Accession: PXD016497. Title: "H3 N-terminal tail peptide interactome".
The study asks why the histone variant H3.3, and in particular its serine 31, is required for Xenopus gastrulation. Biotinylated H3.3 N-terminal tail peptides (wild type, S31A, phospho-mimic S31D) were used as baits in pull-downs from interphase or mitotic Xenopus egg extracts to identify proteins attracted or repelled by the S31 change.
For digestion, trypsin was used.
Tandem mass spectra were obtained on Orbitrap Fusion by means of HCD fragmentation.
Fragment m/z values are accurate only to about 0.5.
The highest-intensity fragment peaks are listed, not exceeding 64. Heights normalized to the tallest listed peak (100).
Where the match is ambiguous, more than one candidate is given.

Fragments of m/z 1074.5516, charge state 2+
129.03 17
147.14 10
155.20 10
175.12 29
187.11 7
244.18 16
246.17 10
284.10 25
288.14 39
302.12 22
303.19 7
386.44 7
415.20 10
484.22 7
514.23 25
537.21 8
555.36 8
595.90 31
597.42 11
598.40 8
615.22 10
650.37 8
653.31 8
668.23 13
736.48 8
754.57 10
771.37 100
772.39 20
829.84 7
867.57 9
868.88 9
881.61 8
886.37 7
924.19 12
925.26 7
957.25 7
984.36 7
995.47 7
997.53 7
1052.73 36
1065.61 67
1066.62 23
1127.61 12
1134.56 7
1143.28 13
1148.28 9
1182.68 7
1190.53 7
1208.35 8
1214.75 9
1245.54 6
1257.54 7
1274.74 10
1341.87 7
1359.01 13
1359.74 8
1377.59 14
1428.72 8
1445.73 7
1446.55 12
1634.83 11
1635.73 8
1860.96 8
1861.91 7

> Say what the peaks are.
771.37: y6, 1065.61: prec-H2O^2, 288.14: y2, 175.12: y1, 284.10: b3-H2O, 514.23: y4, 302.12: b3, 772.39: y6 isotope, 1377.59: b13, 668.23: b7-H2O, 924.19: y16^2, 1634.83: b15, 1274.74: y10, 415.20: b4, 867.57: y15^2, 1860.96: b17, 1635.73: b15 isotope, 555.36: b6-H2O, 653.31: y5-NH3, 1861.91: b17 isotope, 886.37: y7, 1445.73: y12-NH3, 1134.56: b11, 997.53: y8-NH3, 1257.54: y10-NH3, 1245.54: b12-NH3

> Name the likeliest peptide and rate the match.
STLLASLSTMEQDTRPELR
Conf.: 0.99

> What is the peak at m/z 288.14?
The ion y2 gives the peak at m/z 288.14; it corresponds to the last 2 residues (LR), charge 1+.

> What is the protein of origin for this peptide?
LOC100037132 protein (ecpas.L, A2RV60), residues 1821 to 1839.